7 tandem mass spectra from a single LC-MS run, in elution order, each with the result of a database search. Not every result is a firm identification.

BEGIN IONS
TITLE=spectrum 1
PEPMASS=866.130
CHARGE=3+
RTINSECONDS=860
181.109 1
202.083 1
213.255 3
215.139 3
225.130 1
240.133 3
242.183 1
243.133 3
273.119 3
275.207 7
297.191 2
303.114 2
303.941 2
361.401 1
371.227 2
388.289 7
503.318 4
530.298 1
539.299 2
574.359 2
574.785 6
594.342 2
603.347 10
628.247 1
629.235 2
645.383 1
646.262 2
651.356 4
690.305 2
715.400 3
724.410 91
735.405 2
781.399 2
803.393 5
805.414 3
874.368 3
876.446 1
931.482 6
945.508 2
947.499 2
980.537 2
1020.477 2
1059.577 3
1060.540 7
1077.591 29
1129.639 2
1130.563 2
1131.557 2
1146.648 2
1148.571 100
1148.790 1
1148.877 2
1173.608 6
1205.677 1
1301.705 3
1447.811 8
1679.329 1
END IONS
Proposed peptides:
1. KIGSGSFGDIYLAINITNGEEVAVK as its M+1 isotope (0.55)
2. anything else (0.45)
Fragment matches:
242.18,b2
530.30,b6
931.48,y17^2
1059.58,y10
1131.56,b22-NH3^2
1173.61,y11

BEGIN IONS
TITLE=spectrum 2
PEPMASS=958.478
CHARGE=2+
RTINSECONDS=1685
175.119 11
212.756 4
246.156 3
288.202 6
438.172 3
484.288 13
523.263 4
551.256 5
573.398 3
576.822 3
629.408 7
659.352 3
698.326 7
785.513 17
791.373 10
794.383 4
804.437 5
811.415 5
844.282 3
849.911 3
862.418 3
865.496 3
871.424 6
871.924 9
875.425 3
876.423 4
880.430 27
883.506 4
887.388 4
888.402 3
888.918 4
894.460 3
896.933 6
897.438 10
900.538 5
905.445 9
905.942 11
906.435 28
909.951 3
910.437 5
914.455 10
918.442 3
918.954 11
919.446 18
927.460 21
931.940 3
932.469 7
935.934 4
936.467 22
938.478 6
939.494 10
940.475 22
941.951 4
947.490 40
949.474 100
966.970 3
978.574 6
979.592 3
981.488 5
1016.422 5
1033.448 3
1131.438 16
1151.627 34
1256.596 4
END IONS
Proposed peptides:
1. ELTYQTEEDRKNVLR, carrying a sodium ion in place of a proton (+21.982 Da) at an undetermined site (0.40)
2. anything else (0.60)
Fragment matches:
175.12,y1
288.20,y2
484.29,y4-NH3
629.41,y5
785.51,y6
862.42,b14-H2O^2
871.42,b14^2
871.92,b14^2 iso1
883.51,y7-NH3
900.54,y7
949.47,prec-H2O^2
1016.42,b8
1131.44,b9

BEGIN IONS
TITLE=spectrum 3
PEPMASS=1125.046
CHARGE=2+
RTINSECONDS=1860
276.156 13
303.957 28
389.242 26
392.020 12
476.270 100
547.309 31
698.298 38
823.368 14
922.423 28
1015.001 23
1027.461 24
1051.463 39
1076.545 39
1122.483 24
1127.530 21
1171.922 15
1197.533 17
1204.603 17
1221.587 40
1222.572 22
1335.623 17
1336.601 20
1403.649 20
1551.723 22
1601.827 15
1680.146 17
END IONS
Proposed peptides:
1. LQDSEEQVEAVNAKC[Carbamidomethyl]ASLEK as its M+1 isotope (0.60)
2. anything else (0.40)
Fragment matches:
276.16,y2
389.24,y3
476.27,y4
547.31,y5

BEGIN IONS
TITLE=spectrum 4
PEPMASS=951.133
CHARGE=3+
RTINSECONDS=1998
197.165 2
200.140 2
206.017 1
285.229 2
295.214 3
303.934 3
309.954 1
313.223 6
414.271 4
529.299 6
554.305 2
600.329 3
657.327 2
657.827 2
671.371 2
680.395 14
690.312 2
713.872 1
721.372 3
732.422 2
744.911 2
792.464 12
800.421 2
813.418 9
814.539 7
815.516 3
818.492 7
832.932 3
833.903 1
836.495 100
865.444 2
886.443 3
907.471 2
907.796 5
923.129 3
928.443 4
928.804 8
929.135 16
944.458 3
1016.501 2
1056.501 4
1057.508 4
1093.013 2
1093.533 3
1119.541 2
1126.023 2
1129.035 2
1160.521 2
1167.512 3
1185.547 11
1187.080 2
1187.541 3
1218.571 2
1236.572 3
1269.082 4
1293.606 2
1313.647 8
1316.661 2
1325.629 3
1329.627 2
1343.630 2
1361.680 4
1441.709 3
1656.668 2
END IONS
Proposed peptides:
1. DQLALPSESN[Deamidated]EKPKEGSGHLDREGTR (0.30)
2. DQ[Deamidated]LALPSESNEKPKEGSGHLDREGTR (0.15)
3. anything else (0.55)
The peaks do not settle the modification site.
Fragment matches (best match):
600.33,y5-H2O
657.33,b12^2
657.83,b12^2 iso1
721.37,y13^2
1056.50,b10
1057.51,b10 iso1
1185.55,b11
1187.08,b22-NH3^2
1313.65,b12

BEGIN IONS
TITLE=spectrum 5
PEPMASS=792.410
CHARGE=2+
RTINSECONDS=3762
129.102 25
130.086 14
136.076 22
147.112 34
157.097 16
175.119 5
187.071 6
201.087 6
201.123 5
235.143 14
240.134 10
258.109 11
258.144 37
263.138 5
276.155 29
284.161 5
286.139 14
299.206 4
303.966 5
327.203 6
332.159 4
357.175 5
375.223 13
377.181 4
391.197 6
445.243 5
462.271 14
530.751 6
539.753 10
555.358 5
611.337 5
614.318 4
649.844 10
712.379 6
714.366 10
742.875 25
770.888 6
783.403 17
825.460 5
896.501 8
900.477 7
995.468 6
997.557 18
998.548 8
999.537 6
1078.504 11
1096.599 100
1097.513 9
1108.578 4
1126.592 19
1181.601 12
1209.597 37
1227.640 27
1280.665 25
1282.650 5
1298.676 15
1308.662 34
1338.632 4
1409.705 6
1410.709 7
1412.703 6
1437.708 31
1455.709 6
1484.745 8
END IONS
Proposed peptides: unassigned

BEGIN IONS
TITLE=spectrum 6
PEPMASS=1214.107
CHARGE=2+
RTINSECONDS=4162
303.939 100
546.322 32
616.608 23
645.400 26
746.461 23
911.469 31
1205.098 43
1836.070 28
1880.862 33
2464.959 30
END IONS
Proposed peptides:
1. TWVLVTDRADSC[Carbamidomethyl]EFTVTGLQK as its M+1 isotope (0.60)
2. anything else (0.40)
Fragment matches:
546.32,y5
645.40,y6
1205.10,prec-NH3^2
1880.86,b16

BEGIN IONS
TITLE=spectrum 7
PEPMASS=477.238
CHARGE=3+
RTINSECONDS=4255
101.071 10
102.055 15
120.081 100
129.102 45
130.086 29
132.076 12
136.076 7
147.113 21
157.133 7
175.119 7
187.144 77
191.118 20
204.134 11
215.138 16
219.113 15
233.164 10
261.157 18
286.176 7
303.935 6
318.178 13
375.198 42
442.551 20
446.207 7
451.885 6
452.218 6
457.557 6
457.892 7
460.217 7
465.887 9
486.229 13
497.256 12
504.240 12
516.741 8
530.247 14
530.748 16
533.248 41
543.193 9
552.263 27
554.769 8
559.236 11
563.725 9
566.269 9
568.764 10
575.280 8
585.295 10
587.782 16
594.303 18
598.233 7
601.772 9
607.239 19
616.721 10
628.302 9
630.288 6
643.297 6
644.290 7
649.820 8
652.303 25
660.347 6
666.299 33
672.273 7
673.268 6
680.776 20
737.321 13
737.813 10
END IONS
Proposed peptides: no confident match

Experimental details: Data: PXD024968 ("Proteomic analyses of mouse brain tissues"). Source species: Mus musculus. Proteolytic enzyme: trypsin. Fragment spectra were generated by HCD and measured on Q Exactive HF.